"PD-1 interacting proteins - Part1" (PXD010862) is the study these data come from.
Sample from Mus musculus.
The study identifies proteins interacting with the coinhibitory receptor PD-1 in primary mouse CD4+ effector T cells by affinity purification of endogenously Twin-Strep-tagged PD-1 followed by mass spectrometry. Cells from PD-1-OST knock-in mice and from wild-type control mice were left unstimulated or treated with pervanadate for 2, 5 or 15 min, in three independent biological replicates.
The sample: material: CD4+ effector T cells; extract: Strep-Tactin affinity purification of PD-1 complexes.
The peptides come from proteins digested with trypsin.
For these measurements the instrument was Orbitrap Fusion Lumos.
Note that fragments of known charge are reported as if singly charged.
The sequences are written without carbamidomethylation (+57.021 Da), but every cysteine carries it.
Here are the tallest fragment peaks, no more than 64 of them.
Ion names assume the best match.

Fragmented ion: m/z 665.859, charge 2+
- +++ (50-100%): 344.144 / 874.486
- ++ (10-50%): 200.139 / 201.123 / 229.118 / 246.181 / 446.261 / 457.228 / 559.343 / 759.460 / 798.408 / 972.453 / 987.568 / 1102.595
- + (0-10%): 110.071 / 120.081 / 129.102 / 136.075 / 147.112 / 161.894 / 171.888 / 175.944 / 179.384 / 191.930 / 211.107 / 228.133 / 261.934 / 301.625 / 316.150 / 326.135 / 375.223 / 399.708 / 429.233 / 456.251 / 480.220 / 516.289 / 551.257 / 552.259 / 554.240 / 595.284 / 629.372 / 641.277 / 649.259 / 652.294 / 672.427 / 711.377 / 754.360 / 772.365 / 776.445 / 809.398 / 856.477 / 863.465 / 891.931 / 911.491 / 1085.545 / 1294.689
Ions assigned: 147.112 = y1, 246.181 = y2, 1102.595 = y9, 229.118 = b2, 316.150 = b3, 972.453 = b8, 1085.545 = b9, 129.102 = y1-18, 211.107 = b2-18, 201.123 = a2, 457.228 = int. YHR, 110.071 = Imm-H, 136.075 = Imm-Y
Sequence: IDSAYHRELVK
Probability correct: 98%
Mods: none
Monoisotopic mass: 1329.7041 Da
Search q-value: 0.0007
Observed mass: 1329.703 Da
Order taken from the database: I1-D2, A4-E8